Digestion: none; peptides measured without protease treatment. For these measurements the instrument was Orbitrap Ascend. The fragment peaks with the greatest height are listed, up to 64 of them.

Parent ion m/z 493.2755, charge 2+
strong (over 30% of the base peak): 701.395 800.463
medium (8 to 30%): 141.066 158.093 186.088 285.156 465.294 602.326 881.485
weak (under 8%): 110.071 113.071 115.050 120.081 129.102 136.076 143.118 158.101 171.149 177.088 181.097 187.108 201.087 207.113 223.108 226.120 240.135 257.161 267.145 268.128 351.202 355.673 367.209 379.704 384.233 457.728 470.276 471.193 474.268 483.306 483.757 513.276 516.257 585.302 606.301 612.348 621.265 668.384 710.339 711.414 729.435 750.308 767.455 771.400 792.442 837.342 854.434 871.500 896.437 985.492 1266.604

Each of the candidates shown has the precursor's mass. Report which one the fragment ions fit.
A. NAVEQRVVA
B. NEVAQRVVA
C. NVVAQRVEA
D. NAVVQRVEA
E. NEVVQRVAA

Answer D: NAVVQRVEA. Matched ions (b and y): 6 for A, 1 for B, 6 for C, 11 for D and 1 for E.

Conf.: 99%
Fragment assignments:
- 474.268: y4
- 602.326: y5
- 701.395: y6
- 351.202: y6^2
- 800.463: y7
- 871.500: y8
- 186.088: b2
- 285.156: b3
- 668.384: b6
- 767.455: b7
- 384.233: b7^2
- 201.087: y2-H2O
- 585.302: y5-NH3
- 267.145: b3-H2O
- 268.128: b3-NH3
- 158.093: a2
- 257.161: a3
- 483.306: internal-VVQR
- 513.276: internal-QRVE